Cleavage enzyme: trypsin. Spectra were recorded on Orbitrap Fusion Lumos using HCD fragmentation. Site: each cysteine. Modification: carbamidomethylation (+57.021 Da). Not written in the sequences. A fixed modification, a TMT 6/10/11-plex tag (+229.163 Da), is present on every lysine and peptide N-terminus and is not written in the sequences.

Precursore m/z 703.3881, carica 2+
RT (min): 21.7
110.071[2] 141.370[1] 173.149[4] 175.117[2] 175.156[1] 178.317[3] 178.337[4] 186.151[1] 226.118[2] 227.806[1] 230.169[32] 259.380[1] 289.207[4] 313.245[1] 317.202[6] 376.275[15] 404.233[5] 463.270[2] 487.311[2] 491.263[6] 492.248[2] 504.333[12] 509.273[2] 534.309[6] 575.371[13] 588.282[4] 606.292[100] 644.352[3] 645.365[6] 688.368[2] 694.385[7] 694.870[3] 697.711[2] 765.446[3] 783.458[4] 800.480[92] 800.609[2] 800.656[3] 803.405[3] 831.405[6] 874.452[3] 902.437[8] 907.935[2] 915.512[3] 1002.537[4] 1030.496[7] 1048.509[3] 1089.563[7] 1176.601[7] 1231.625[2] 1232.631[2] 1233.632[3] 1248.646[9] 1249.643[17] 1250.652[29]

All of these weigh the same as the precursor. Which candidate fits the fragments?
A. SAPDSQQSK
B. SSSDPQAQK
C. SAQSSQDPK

B, that is, SSSDPQAQK. Compare the matched b and y ions: 4 for A, 14 for B and 4 for C.

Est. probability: 0.99
Identified fragments: y1 +K = 376.275, y2 +Q = 504.333, y3 +A = 575.371, y5 +PQ = 800.480, y6 +D = 915.512, y7 +S = 1002.537, y8 +S = 1089.563, b1 +S = 317.202, b2 +S = 404.233, b3 +S = 491.263, b4 +D = 606.292, b6 +PQ = 831.405, b7 +A = 902.437, b8 +Q = 1030.496, y2-NH3 = 487.311, y5-NH3 = 783.458, b4-H2O = 588.282, a1 = 289.207, a3 = 463.270, a6 = 803.405, prec-H2O++ = 694.385, prec-NH3++ = 694.870, internal PQ = 226.118, whole tag = 230.169